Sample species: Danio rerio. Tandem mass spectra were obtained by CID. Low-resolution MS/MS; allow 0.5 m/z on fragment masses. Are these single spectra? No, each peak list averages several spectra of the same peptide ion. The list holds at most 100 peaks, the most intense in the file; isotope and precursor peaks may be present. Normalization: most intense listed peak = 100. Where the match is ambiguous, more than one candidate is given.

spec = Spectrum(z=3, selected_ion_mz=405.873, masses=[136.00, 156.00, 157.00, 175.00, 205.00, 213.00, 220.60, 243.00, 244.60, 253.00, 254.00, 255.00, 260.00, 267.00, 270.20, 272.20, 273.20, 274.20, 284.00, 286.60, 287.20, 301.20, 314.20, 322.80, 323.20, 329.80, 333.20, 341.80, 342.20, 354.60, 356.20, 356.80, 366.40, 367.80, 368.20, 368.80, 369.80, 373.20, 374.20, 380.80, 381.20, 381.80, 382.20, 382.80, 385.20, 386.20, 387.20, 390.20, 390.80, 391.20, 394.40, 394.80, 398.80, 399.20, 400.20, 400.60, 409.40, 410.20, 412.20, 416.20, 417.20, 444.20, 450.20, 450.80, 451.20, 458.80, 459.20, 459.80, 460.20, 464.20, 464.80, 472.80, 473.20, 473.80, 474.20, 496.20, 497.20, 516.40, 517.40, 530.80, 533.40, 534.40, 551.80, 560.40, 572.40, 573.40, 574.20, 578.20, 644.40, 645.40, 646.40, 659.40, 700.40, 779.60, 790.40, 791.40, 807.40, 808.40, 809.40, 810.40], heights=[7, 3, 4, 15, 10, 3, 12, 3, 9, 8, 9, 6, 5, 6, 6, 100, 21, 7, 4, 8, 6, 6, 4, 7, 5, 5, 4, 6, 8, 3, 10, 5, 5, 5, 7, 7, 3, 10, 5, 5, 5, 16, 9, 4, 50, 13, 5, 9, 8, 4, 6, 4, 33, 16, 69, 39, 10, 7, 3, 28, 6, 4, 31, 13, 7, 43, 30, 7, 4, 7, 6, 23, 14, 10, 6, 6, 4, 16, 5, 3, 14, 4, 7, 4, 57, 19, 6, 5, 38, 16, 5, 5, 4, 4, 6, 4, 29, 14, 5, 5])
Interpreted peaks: 272.20 [y2+], 400.20 [prec-H2O+++], 572.40 [y4+], 385.20 [b3+], 644.40 [b5+], 807.40 [b6+], 416.20 [y6++], 472.80 [b7++], 573.40 [y4+ M+1], 645.40 [b5+ M+1], 516.40 [b4+], 175.00 [y1+], 808.40 [b6+ M+1], 386.20 [b3+ M+1], 409.40 [y3+], 270.20 [b2+], 517.40 [b4+ M+1], 700.40 [y5+]
Candidate: IRDMQYHPR
Assignment confidence: confident
Chemical formula: C52H82N18O14S
Explained intensity: 43%
Cleavages seen: 7 of 8